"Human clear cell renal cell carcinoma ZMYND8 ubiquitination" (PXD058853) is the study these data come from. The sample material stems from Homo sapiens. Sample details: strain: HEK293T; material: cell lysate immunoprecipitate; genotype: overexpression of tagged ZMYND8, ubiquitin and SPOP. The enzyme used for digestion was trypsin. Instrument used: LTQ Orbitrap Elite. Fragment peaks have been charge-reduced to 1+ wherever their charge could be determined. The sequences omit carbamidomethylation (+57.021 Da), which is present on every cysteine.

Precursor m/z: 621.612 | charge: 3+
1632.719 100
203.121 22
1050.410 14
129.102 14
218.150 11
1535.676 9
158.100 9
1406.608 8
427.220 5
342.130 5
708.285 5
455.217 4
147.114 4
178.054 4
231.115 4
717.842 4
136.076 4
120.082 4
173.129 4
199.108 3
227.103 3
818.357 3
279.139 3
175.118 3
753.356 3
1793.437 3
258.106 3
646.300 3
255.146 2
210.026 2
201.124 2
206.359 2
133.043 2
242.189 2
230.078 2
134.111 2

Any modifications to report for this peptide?
No modification to report.

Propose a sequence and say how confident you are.
MVPEDIKPCCNWDAK
ID confidence: almost certain, 99%

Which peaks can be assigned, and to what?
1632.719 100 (y13)
203.121 22 (a2)
1050.410 14 (y8)
129.102 14 (y1-18)
218.150 11 (y2)
1535.676 9 (y12)
158.100 9 (n/a)
1406.608 8 (y11)
427.220 5 (n/a)
342.130 5 (int. PED)
708.285 5 (n/a)
455.217 4 (int. PEDI)
147.114 4 (y1)
178.054 4 (n/a)
231.115 4 (b2)
717.842 4 (n/a)
136.076 4 (n/a)
120.082 4 (n/a)
173.129 4 (n/a)
199.108 3 (int. PE-28)
227.103 3 (int. PE)
818.357 3 (n/a)
279.139 3 (n/a)
175.118 3 (n/a)
753.356 3 (n/a)
1793.437 3 (n/a)
258.106 3 (n/a)
646.300 3 (y10^2)
255.146 2 (n/a)
210.026 2 (n/a)
201.124 2 (y2-17)
206.359 2 (n/a)
133.043 2 (C(cam) immonium)
242.189 2 (n/a)
230.078 2 (n/a)
134.111 2 (n/a)

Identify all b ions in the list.
b2.